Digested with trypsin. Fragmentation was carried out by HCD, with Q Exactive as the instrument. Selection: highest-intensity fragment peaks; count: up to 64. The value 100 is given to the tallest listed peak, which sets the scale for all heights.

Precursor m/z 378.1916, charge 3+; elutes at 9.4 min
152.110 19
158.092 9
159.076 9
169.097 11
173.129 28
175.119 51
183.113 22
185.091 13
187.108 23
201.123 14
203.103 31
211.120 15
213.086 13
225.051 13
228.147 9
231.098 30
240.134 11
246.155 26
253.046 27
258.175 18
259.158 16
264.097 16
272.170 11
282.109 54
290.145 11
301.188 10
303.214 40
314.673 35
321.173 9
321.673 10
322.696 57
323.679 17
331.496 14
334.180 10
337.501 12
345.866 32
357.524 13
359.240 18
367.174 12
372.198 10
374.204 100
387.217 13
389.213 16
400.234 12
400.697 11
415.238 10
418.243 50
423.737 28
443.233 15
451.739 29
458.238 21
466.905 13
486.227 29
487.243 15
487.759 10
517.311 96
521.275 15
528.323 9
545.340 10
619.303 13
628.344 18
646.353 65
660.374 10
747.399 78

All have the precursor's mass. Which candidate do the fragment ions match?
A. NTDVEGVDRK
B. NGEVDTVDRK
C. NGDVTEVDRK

C, which is NGDVTEVDRK. In terms of matched b and y ions, the counts are 5 for A, 5 for B and 10 for C.

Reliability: secure
Fragment annotation: 152.110 = y2^2 | 259.158 = y4^2 | 303.214 = y2 | 314.673 = y5-H2O^2 | 323.679 = y5^2 | 374.204 = y6^2 | 400.234 = y3-H2O | 418.243 = y3 | 423.737 = y7^2 | 517.311 = y4 | 628.344 = y5-H2O | 646.353 = y5 | 747.399 = y6